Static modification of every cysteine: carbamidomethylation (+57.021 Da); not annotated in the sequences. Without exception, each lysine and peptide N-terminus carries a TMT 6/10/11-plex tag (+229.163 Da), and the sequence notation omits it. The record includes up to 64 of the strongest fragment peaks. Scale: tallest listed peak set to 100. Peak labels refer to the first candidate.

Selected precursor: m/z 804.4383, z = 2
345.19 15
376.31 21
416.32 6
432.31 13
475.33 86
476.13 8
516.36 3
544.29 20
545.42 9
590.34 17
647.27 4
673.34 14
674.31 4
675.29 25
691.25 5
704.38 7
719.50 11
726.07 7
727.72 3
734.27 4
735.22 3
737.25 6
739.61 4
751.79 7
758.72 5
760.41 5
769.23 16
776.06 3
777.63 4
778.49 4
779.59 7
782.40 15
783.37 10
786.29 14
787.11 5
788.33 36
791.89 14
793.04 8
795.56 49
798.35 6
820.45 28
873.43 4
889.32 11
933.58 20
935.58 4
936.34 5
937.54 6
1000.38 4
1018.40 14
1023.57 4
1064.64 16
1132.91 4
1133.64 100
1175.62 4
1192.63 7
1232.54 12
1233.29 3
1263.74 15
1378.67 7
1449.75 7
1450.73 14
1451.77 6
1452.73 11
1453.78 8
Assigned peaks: 376.31: y(1) +K, 475.33: y(2) +V, 590.34: y(3) +D, 719.50: y(4) +E, 820.45: y(5) +T, 933.58: y(6) +L, 1064.64: y(7) +M, 1192.63: y(8) +Q, 1263.74: y(9) +A, 345.19: b(1) +D, 416.32: b(2) +A, 544.29: b(3) +Q, 675.29: b(4) +M, 788.33: b(5) +L, 889.32: b(6) +T, 1018.40: b(7) +E, 1133.64: b(8) +D, 1232.54: b(9) +V, 1175.62: y(8)-NH3, 516.36: a(3), 647.27: a(4), 760.41: a(5), 795.56: precursor-H2O^2, 545.42: b(3) isotope
Peptide matches: {"DAQMLTEDVK": "very strong"}
Mods: only the fixed ones
Precursor error: -1.3 ppm
Intensity explained: 65%
Cleavages seen: 9 of 9
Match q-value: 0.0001
Protein: Transcription elongation factor SPT6 (Supt6h, Q62383)

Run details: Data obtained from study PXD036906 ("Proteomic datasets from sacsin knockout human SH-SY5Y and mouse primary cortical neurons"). The analysed material came from Mus musculus. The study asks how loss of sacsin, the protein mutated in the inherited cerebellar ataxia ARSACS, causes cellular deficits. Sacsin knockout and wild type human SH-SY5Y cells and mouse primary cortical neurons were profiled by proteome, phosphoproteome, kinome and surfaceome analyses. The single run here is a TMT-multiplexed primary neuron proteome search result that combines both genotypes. The proteins had been digested by trypsin. Fragmentation | CID. Fragments were measured at unit resolution, so match them within 0.5 m/z.